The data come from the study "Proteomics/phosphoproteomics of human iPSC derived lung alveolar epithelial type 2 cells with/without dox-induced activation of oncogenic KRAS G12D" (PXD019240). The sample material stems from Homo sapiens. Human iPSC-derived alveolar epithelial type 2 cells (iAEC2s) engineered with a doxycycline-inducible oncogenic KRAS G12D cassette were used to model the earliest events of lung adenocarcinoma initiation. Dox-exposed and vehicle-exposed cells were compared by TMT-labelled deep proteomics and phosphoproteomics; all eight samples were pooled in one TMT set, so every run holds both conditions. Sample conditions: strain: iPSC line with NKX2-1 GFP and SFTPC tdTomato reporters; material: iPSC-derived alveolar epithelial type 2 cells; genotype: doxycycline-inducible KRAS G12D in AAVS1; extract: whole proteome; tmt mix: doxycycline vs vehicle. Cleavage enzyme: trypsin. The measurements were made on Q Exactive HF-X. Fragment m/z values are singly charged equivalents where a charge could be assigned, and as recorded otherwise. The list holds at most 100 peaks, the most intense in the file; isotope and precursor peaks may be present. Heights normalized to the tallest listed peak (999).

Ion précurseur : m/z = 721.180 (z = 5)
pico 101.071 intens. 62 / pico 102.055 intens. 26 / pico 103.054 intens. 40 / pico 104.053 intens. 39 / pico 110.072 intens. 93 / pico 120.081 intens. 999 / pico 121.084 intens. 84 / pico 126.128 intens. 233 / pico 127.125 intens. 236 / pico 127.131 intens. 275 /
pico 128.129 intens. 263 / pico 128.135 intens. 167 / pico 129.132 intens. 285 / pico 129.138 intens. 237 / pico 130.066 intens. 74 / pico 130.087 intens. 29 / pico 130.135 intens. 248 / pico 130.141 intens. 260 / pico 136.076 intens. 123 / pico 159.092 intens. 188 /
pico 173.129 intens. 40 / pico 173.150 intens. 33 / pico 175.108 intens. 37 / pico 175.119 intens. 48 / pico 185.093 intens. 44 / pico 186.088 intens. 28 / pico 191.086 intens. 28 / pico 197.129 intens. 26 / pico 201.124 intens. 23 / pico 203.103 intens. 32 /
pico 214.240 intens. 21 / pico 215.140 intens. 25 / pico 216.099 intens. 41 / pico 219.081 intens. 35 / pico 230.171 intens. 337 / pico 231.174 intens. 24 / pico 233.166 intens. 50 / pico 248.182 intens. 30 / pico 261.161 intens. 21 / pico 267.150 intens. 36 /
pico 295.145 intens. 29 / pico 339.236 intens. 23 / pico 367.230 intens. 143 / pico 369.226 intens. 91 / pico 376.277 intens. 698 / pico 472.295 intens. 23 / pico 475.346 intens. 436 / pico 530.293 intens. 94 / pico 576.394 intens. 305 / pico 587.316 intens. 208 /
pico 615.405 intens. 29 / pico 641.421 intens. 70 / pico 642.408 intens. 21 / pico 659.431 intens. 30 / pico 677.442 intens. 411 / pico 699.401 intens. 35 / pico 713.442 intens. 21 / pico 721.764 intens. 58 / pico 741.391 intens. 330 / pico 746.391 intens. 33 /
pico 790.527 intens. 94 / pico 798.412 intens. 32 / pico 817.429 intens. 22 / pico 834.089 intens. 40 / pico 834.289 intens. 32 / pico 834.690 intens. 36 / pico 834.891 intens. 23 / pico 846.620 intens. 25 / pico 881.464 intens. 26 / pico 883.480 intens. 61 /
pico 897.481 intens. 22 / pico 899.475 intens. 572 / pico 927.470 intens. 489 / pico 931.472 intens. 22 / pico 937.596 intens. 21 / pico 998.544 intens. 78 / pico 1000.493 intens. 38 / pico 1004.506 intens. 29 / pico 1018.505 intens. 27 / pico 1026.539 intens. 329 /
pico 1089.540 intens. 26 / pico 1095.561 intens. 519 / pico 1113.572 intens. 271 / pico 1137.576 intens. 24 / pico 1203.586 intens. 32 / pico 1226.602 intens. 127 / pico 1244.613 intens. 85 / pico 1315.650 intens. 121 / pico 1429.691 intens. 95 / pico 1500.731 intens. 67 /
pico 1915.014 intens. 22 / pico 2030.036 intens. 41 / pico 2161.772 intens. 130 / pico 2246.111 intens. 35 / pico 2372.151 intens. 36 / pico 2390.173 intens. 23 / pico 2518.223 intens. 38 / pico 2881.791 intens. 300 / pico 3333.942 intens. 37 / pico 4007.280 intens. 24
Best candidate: (tmt)-HYGPGWVSMANAGK(tmt)DTN(deam)GSQFFITTVK(tmt), probable
Modified residues: a TMT 6/10/11-plex tag on the N-terminus, a TMT 6/10/11-plex tag on K14, deamidation on N17 and a TMT 6/10/11-plex tag on K27; Elemental formula: C155[13C]12H252N37[15N]3O46S; Calculated mass: 3600.8644 Da; Explained intensity: 86%; Bond coverage: 22 of 26; Source protein: Peptidyl-prolyl cis-trans isomerase B (PPIB, P23284); Location: 132-158; Organism: Homo sapiens; Observed mass: 3600.864 Da
Annotation: 101.071 imm(Q) | 104.053 imm(M) | 110.072 imm(H) | 120.081 imm(F) | 121.084 imm(F) isotope | 126.128 tag reporter | 127.125 tag reporter | 127.131 tag reporter | 128.129 tag reporter | 128.135 tag reporter | 129.132 tag reporter | 129.138 tag reporter | 130.135 tag reporter | 130.141 tag reporter | 136.076 imm(Y) | 159.092 imm(W) | 173.129 internal TV-CO | 175.108 internal TT-CO | 185.093 internal TT-H2O | 186.088 internal AN | 191.086 internal SM-CO | 197.129 internal IT-H2O | 201.124 internal TV | 203.103 internal TT | 215.140 internal IT | 216.099 internal SQ | 219.081 internal SM | 230.171 intact tag | 231.174 intact tag isotope | 233.166 internal FI-CO | 261.161 internal FI | 267.150 internal FF-CO | 295.145 internal FF | 367.230 b1 | 376.277 y1 | 475.346 y2 | 530.293 b2 | 576.394 y3 | 587.316 b3 | 659.431 y4-H2O | 677.442 y4 | 741.391 b5 | 790.527 y5 | 899.475 a6 | 927.470 b6 | 937.596 y6 | 998.544 a7 | 1026.539 b7 | 1095.561 b8-H2O | 1113.572 b8 | 1226.602 b9-H2O | 1244.613 b9 | 1315.650 b10 | 1429.691 b11 | 1500.731 b12 | 1915.014 b14 | 2030.036 b15 | 2246.111 b17 | 2372.151 b19-H2O | 2390.173 b19 | 2518.223 b20